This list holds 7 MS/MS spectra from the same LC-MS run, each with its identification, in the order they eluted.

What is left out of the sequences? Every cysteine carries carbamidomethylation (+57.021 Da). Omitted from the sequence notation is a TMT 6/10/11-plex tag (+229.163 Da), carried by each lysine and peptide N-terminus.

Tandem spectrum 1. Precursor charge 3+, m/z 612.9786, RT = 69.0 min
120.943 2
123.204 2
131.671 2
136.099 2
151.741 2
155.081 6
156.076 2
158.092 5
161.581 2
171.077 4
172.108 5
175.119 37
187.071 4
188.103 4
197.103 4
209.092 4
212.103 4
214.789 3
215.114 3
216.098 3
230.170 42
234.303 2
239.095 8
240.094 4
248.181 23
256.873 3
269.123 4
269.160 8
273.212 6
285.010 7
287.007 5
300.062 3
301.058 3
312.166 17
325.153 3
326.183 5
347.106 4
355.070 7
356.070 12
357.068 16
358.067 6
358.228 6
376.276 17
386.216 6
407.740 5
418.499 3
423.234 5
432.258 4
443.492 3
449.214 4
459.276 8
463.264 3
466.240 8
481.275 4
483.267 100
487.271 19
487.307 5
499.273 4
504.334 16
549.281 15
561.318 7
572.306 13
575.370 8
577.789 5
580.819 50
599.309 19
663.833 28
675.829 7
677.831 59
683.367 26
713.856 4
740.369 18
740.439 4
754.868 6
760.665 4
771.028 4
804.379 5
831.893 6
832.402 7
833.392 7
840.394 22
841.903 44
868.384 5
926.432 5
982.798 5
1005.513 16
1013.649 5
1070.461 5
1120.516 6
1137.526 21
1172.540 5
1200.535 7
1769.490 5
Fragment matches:
y(1) +R 175.119
y(4) +GPG 386.216
y(5) +P 483.267
y(8) +GAE 740.369
y(10) +GE 926.432
y(12) +PN 1137.526
y(14)++ +GR 675.829
b(2) +AG 358.228
b(3) +E 487.271
b(9)++ 549.281
b(10)++ +G 577.789
b(12)++ +AE 677.831
b(14)++ +PG 754.868
y(1)-NH3 158.092
y(2)-NH3 215.114
y(3)-NH3 312.166
y(5)-NH3 466.240
b(5)-NH3 683.367
a(1) 273.212
a(3) 459.276
int(PG) 155.081
int(GE) 187.071
int(PN) 212.103
int(PNG) 269.123
whole tag 230.170
Leading candidate: AGEGRPNGEGAEPGPGR
Est. probability: 0.99
PTMs: only the fixed ones
Mass error: +3.4 ppm
Matched intensity: 45%
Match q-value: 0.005
Residues the ladder does not order: A1-G2, G4-R5, P6-N7, G8-E9, A11-E12, P15-G16

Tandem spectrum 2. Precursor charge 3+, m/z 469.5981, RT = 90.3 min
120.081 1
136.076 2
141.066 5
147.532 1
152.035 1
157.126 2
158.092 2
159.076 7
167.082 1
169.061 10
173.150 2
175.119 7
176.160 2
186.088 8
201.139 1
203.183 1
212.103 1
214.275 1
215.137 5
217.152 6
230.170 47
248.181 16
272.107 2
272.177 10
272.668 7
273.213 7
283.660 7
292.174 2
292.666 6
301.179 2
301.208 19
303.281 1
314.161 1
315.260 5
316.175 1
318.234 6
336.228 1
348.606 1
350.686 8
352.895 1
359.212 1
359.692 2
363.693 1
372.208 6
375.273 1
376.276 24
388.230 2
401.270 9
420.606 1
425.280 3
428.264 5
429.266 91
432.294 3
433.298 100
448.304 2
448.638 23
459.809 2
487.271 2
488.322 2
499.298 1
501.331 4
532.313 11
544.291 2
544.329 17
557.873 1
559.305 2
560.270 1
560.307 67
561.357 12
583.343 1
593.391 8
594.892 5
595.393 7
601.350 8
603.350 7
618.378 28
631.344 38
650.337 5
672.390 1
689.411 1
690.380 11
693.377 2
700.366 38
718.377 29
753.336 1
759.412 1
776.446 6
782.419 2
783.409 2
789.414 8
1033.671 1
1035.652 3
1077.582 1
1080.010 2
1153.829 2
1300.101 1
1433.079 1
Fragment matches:
y(1) +K 376.276
y(2) +G 433.298
y(2)++ 217.152
y(3) +Q 561.357
y(4) +G 618.378
y(5) +A 689.411
y(6) +S 776.446
b(1) +A 301.208
b(2) +Q 429.266
b(3) +M 560.307
b(4) +A 631.344
b(5) +S 718.377
b(6) +A 789.414
y(3)-NH3 544.329
y(3)-NH3++ 272.668
y(4)-NH3 601.350
y(4)-NH3++ 301.179
y(5)-NH3 672.390
b(5)-H2O 700.366
a(1) 273.213
a(2) 401.270
a(3) 532.313
a(4) 603.350
a(5) 690.380
int(AS-H2O) 141.066
int(GQ-CO) 158.092
int(AS) 159.076
int(GQ) 186.088
whole tag 230.170
Leading candidate: AQMASAGQGK
Est. probability: 0.99
PTMs: only the fixed ones
Mass error: -2.0 ppm
Matched intensity: 74%
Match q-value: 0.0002
Residues the ladder does not order: none

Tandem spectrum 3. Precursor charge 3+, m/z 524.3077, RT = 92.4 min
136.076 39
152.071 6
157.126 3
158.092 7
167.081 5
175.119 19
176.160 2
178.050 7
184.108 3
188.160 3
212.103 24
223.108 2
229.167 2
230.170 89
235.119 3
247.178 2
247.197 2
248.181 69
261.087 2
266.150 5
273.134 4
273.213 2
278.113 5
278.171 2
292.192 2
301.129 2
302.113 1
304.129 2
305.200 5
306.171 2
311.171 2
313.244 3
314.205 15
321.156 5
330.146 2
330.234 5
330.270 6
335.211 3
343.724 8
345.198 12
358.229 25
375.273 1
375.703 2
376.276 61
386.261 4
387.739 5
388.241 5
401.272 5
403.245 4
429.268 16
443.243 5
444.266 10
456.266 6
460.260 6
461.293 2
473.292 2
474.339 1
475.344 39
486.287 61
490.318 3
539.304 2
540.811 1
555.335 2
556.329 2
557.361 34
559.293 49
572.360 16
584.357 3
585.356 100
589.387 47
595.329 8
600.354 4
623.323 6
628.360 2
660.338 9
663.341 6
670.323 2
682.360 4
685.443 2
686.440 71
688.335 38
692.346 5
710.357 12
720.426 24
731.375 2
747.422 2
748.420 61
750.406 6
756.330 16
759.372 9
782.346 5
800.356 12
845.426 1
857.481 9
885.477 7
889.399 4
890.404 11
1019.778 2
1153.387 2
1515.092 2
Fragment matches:
y(1) +K 376.276
y(2) +V 475.344
y(3) +N 589.387
y(4) +P 686.440
y(4)++ 343.724
b(1) +Q 358.229
b(2) +A 429.268
b(3) +G 486.287
b(4) +V 585.356
b(5) +Y 748.420
b(6) +H 885.477
b(6)++ 443.243
y(3)-NH3 572.360
y(4)-NH3++ 335.211
a(1) 330.234
a(2) 401.272
a(4) 557.361
a(5) 720.426
a(6) 857.481
int(PN-CO) 184.108
int(PN) 212.103
int(HP) 235.119
int(YH-CO) 273.134
int(YH) 301.129
int(PNV) 311.171
imm(Y) 136.076
whole tag 230.170
Leading candidate: QAGVYHPNVK
Est. probability: 0.99
PTMs: only the fixed ones
Mass error: -1.3 ppm
Matched intensity: 61%
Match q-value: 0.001
Residues the ladder does not order: none

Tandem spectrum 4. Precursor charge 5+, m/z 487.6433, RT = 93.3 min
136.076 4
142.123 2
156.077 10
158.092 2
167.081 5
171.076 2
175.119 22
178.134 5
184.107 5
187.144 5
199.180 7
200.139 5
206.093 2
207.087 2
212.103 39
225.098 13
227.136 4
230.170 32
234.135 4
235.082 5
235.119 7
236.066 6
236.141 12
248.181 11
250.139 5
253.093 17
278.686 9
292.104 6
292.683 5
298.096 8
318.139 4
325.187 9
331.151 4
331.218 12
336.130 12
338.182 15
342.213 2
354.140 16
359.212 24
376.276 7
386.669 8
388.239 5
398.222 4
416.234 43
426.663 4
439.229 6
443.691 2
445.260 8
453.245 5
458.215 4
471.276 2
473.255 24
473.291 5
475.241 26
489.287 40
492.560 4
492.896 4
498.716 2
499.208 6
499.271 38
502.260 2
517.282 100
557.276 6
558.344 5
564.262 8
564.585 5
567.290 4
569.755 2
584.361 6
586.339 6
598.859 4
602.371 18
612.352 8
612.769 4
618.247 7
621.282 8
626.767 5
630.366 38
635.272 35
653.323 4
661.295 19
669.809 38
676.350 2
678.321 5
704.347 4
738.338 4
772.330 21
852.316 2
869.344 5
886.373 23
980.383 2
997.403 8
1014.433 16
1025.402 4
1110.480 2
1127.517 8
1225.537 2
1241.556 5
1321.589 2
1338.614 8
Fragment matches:
y(1) +R 175.119
y(2) +Y 338.182
y(3) +H 475.241
y(4) +C 635.272
y(4)++ 318.139
y(5) +H 772.330
y(5)++ 386.669
y(6) +N 886.373
y(6)++ 443.691
y(7) +Q 1014.433
y(8) +I 1127.517
y(8)++ 564.262
y(9) +N 1241.556
y(9)++ 621.282
y(10) +P 1338.614
y(10)++ 669.809
y(11)++ +H 738.338
y(11)+++ 492.560
y(13)+++ +TD 564.585
b(1) +E 359.212
b(2) +G 416.234
b(3) +T 517.282
b(4) +L 630.366
y(1)-NH3 158.092
y(3)-NH3 458.215
y(4)-NH3 618.247
y(6)-NH3 869.344
y(7)-NH3 997.403
y(7)-NH3++ 499.208
y(8)-NH3 1110.480
y(9)-NH3++ 612.769
y(10)-NH3 1321.589
y(10)-NH3++ 661.295
b(2)-H2O 398.222
b(3)-H2O 499.271
b(4)-H2O 612.352
a(1) 331.218
a(2) 388.239
a(3) 489.287
a(4) 602.371
int(PN-CO) 184.107
int(PN) 212.103
int(DH-CO) 225.098
int(HP) 235.119
int(DH) 253.093
int(HC) 298.096
int(PNI) 325.187
int(TDH-H2O) 336.130
int(TDH) 354.140
int(PNIQ) 453.245
int(PNIQN) 567.290
int(PNIQNH) 704.347
imm(Y) 136.076
whole tag 230.170
y(11)+++ M+1 492.896
Leading candidate: EGTLITDHPNIQNHCHYR
Est. probability: 0.99
PTMs: only the fixed ones
Mass error: -0.4 ppm
Matched intensity: 78%
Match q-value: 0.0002
Residues the ladder does not order: T6-D7

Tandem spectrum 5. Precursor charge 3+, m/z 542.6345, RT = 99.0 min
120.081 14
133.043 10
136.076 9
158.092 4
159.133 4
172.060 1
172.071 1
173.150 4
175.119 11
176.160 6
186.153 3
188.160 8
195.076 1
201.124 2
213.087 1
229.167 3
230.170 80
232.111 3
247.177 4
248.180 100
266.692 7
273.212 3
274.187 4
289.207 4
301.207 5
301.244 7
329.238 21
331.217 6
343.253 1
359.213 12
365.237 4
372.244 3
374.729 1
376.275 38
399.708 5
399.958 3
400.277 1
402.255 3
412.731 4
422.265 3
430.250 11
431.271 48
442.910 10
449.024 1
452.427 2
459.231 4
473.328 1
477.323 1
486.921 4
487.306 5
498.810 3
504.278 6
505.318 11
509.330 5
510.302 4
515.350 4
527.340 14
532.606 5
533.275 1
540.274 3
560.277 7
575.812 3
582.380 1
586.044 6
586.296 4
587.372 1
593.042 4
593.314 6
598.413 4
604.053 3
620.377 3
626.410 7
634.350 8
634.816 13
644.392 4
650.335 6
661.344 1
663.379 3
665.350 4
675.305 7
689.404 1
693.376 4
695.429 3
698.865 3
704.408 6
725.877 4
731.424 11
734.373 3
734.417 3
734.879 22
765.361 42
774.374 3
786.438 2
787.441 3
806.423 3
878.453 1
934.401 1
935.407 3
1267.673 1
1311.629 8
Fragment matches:
y(1) +K 376.275
y(2)++ +R 266.692
y(4)++ +SE 374.729
y(5)++ +I 431.271
y(9) 1267.673
y(9)++ 634.350
b(1) +E 359.213
b(2) +A 430.250
b(3) +Y 593.314
b(4) +G 650.335
b(5) +D 765.361
b(6) +I 878.453
y(2)-NH3 515.350
y(3)-NH3 644.392
y(4)-NH3 731.424
y(5)-H2O++ 422.265
a(2) 402.255
imm(Y) 136.076
whole tag 230.170
Leading candidate: EAYGDISERK
Est. probability: 0.99
PTMs: only the fixed ones
Mass error: -0.6 ppm
Matched intensity: 38%
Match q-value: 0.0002
Residues the ladder does not order: S7-E8

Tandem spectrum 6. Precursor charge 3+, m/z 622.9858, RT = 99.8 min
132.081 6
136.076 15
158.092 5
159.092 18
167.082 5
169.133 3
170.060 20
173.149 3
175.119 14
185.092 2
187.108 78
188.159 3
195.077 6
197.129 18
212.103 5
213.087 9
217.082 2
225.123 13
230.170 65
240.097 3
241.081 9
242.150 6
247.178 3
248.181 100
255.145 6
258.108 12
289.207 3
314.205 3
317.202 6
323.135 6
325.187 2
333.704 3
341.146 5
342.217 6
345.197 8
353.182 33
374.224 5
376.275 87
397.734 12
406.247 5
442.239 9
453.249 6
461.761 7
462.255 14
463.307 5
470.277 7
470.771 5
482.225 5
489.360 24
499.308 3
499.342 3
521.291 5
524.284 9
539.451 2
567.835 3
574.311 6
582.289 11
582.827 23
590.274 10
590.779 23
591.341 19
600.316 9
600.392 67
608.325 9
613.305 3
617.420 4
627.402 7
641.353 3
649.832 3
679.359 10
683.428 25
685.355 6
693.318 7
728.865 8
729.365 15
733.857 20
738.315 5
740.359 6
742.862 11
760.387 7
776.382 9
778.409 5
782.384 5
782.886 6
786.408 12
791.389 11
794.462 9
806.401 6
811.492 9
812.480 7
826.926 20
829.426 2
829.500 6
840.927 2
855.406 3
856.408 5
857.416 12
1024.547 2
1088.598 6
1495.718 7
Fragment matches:
y(2) +PA 187.108
b(1) +S 317.202
b(2) +G 374.224
b(4) +PE 600.316
b(5) +E 729.365
b(6) +Q 857.416
b(9)++ +PRD 613.305
b(12)++ +TAS 742.862
b(13)++ +P 791.389
b(14)++ +V 840.927
b(12)-H2O++ 733.857
b(13)-H2O++ 782.384
a(1) 289.207
a(6) 829.426
whole tag 230.170
b(13)-H2O++ M+1 782.886
Leading candidate: SGPEEQPRDTASPVPA
Est. probability: 0.99
PTMs: only the fixed ones
Mass error: +1.8 ppm
Matched intensity: 21%
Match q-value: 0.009
Residues the ladder does not order: P3-E4, P7-D9, T10-S12, P15-A16

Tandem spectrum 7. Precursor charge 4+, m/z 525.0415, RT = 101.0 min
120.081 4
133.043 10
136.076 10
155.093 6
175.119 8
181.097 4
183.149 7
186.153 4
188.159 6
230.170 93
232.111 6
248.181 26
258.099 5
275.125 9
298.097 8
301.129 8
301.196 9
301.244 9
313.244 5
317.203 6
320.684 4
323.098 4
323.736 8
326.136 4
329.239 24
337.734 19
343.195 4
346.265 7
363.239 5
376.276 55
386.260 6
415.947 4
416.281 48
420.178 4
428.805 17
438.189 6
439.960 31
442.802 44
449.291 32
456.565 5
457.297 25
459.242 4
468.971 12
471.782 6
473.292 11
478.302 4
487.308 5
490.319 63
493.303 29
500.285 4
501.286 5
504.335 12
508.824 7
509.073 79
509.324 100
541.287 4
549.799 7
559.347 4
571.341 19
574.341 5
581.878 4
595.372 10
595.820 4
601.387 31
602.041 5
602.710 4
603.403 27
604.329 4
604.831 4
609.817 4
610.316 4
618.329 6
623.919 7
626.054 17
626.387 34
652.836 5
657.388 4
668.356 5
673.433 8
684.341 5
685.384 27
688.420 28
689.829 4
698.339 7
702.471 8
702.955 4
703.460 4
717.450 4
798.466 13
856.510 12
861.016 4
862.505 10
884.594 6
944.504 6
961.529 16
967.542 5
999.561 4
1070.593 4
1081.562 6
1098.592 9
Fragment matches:
y(1) +K 376.276
y(2) +N 490.319
y(3) +I 603.403
y(4) +V 702.471
y(5) +C 862.505
y(6) +H 999.561
y(6)++ 500.285
b(1) +V 329.239
b(2) +Q 457.297
b(3) +N 571.341
b(4) +N 685.384
b(5) +L 798.466
b(6) +Y 961.529
b(7) +H 1098.592
b(7)++ 549.799
b(8)++ +H 618.329
b(9)++ +C 698.339
y(2)-NH3 473.292
b(4)-NH3 668.356
b(6)-NH3 944.504
b(7)-NH3 1081.562
b(7)-NH3++ 541.287
b(8)-NH3++ 609.817
b(9)-NH3++ 689.829
a(1) 301.244
a(4) 657.388
a(7) 1070.593
int(YHH) 438.189
imm(C(cam)) 133.043
imm(Y) 136.076
whole tag 230.170
b(8)-NH3++ M+1 610.316
Leading candidate: VQNNLYHHCVINK
Est. probability: 0.99
PTMs: only the fixed ones
Mass error: +0.7 ppm
Matched intensity: 37%
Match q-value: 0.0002
Residues the ladder does not order: none

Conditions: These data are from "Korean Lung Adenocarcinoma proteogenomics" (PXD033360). The specimen is from Homo sapiens. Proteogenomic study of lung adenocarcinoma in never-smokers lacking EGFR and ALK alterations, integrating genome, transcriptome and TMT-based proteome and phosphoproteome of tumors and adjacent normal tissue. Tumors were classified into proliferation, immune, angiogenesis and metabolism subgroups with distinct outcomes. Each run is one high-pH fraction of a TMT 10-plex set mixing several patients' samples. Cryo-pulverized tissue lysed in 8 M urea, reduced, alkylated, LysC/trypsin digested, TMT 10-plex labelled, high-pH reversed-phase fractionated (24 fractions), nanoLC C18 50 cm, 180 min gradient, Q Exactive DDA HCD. Sample conditions: material: lung tissue; clinical group: never-smoker lung adenocarcinoma without EGFR or ALK alteration; extract: tryptic peptides, high-pH reversed-phase fraction, global proteome; fraction: 1. Digestion enzyme: trypsin. Mass spectrometer: Q Exactive. Fragmentation method: HCD.